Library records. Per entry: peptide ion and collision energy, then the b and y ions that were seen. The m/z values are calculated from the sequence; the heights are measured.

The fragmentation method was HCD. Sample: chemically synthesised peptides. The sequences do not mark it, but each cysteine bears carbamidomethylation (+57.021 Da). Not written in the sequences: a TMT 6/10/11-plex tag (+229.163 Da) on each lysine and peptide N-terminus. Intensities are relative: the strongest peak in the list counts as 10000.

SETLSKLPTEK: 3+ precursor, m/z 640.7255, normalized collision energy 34
317.2022,952 "b1"
376.2757,1904 "y1"
446.2448,1428 "b2"
505.3183,952 "y2"
547.2925,952 "b3"
552.8369,6191 "b6++"
587.3840,952 "y6++"
606.3660,952 "y3"
609.3789,10000 "b7++"
630.9000,1428 "y7++"
660.3766,952 "b4"
687.4421,952 "y8++"
703.4188,8096 "y4"
708.4291,476 "b9++"
737.9659,1428 "y9++"
747.4086,476 "b5"
772.9504,952 "b10++"
802.4872,476 "y10++"
816.5028,952 "y5"

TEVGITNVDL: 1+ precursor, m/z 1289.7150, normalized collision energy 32
331.2179,2000 "b1"
460.2605,8198 "b2"
559.3289,6001 "b3"
616.3503,10000 "b4"
729.4344,7798 "b5"
830.4821,3799 "b6"
944.5250,6099 "b7"
1043.5934,3101 "b8"
1158.6204,3999 "b9"

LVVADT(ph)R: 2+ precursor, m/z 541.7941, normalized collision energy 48
175.1190,7798 "y1"
343.2543,10000 "b1"
442.3227,9702 "b2"
541.3911,3701 "b3"
612.4282,1801 "b4"
727.4551,1899 "b5"

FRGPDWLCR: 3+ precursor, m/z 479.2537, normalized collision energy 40
175.1190,4900 "y1"
267.1735,1600 "b2++"
295.6842,400 "b3++"
335.1496,1899 "y2"
344.2106,400 "b4++"
377.2386,1200 "b1"
401.7241,10000 "b5++"
423.7000,100 "y6++"
448.2337,2500 "y3"
494.7637,1300 "b6++"
530.2613,200 "y8++"
533.3397,200 "b2"
551.3058,400 "b7++"
634.3130,5298 "y4"
687.4139,200 "b4"
749.3399,1200 "y5"
846.3927,700 "y6"
903.4141,1200 "y7"
988.5202,300 "b6"

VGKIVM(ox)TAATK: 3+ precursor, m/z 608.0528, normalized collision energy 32
329.2386,2000 "b1"
372.2626,1700 "b3++"
376.2757,3000 "y1"
386.2601,400 "b2"
428.8047,4399 "b4++"
477.3234,3601 "y2"
478.3389,10000 "b5++"
548.3605,5000 "y3"
551.8566,3000 "b6++"
619.3976,4399 "y4"
637.8990,4500 "b8++"
673.4175,2400 "b9++"
720.4453,3501 "y5"
723.9413,1300 "b10++"
747.4599,3501 "y10++"
856.6021,500 "b4"
867.4807,1700 "y6"
955.6705,400 "b5"
966.5491,800 "y7"
1079.6332,400 "y8"

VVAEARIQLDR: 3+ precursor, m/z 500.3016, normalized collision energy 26
175.1190,2300 "y1"
329.2386,200 "b1"
403.2299,100 "y3"
428.2661,300 "b6++"
436.2591,10000 "y7++"
484.8082,100 "b7++"
531.2885,300 "y4"
548.8375,200 "b8++"
585.8331,300 "y10++"
605.3795,300 "b9++"
628.3867,3601 "b4"
644.3726,300 "y5"
662.8929,3799 "b10++"

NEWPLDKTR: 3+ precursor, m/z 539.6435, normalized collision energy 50
175.1190,5400 "y1"
276.1666,600 "y2"
317.2159,1500 "y3++"
344.2131,6499 "b1"
374.7294,100 "y4++"
473.2557,10000 "b2"
479.7978,600 "y6++"
633.4245,1000 "y3"
659.3350,2000 "b3"
748.4515,400 "y4"
861.5355,300 "y5"
958.5883,1500 "y6"
984.4988,400 "b6"

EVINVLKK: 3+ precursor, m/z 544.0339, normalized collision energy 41
359.2128,10000 "b1"
367.2704,1100 "y2++"
376.2757,7598 "y1"
423.8125,1400 "y3++"
458.2812,8398 "b2"
473.3467,1600 "y4++"
530.3682,2600 "y5++"
571.3653,4500 "b3"
586.9102,3701 "y6++"
627.9129,1899 "b7++"
636.4444,3601 "y7++"
685.4082,6699 "b4"
733.5336,2100 "y2"
784.4766,4500 "b5"
846.6177,3101 "y3"
897.5607,2400 "b6"
945.6861,800 "y4"
1059.7290,1899 "y5"
1172.8131,900 "y6"

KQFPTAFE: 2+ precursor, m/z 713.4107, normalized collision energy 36
148.0604,500 "y1"
295.1288,1600 "y2"
366.1660,100 "y3"
480.3076,1400 "b4++"
530.8314,10000 "b5++"
564.2664,1200 "y5"
566.3500,7100 "b6++"
587.4281,2200 "b1"
639.8842,2500 "b7++"
715.4867,2900 "b2"
862.5551,3000 "b3"
1060.6555,1000 "b5"
1131.6926,800 "b6"

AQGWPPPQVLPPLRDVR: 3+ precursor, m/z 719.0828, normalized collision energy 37
175.1190,1400 "y1"
195.1108,100 "y3++"
274.1874,10000 "y2"
301.2073,800 "b1"
389.2143,200 "y3"
426.7561,600 "y7++"
429.2659,800 "b2"
483.2982,100 "y8++"
486.2874,1899 "b3"
645.3881,700 "y11++"
672.3667,4900 "b4"
693.9144,500 "y12++"
742.4408,900 "y13++"
755.4523,200 "y6"
769.4194,300 "b5"
835.4805,700 "y14++"
852.5050,1000 "y7"
863.9912,100 "y15++"
928.0205,100 "y16++"
941.5305,2600 "b15++"
965.5891,200 "y8"
1064.6575,100 "y9"
1091.5835,200 "b8"
1289.7688,200 "y11"
1386.8217,200 "y12"

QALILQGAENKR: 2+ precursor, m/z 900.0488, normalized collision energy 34
175.1190,2400 "y1"
358.2288,8301 "b1"
429.2659,9800 "b2"
532.3768,900 "y2"
542.3500,10000 "b3"
572.8354,200 "y8++"
646.4198,2400 "y3"
655.4340,6201 "b4"
685.9195,300 "y10++"
721.4380,400 "y11++"
768.5181,2100 "b5"
775.4623,400 "y4"
812.9930,300 "b11++"
846.4995,600 "y5"
896.5767,1200 "b6"
903.5209,2700 "y6"
953.5981,500 "b7"
1024.6353,600 "b8"
1031.5795,1899 "y7"
1144.6636,4199 "y8"
1153.6779,400 "b9"
1257.7477,2700 "y9"
1267.7208,600 "b10"
1370.8317,2100 "y10"
1441.8688,2700 "y11"

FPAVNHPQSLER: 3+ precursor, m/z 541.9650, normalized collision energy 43
175.1190,4299 "y1"
304.1616,300 "y2"
365.1981,700 "y6++"
377.2386,7998 "b1"
417.2456,600 "y3"
448.2530,400 "b6++"
474.2914,1000 "b2"
504.2776,3101 "y4"
545.3285,6499 "b3"
624.3282,200 "y11++"
632.3362,2700 "y5"
644.3969,3999 "b4"
729.3890,10000 "y6"
758.4398,4700 "b5"
866.4479,500 "y7"
895.4988,300 "b6"
980.4908,500 "y8"

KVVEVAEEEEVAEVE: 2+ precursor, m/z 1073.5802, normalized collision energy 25
148.0604,100 "y1"
247.1288,300 "y2"
447.2086,100 "y4"
546.2770,100 "y5"
587.4281,100 "b1"
607.3815,200 "b7++"
671.9028,400 "b8++"
736.4241,900 "b9++"
785.5649,200 "b3"
800.9454,4900 "b10++"
850.4796,7002 "b11++"
885.9981,6099 "b12++"
914.6075,200 "b4"
950.5194,10000 "b13++"
1000.0536,4299 "b14++"
1013.6760,200 "b5"
1084.7130,100 "b6"
1213.7556,200 "b7"
1342.7982,100 "b8"
1600.8834,100 "b10"
1699.9518,100 "b11"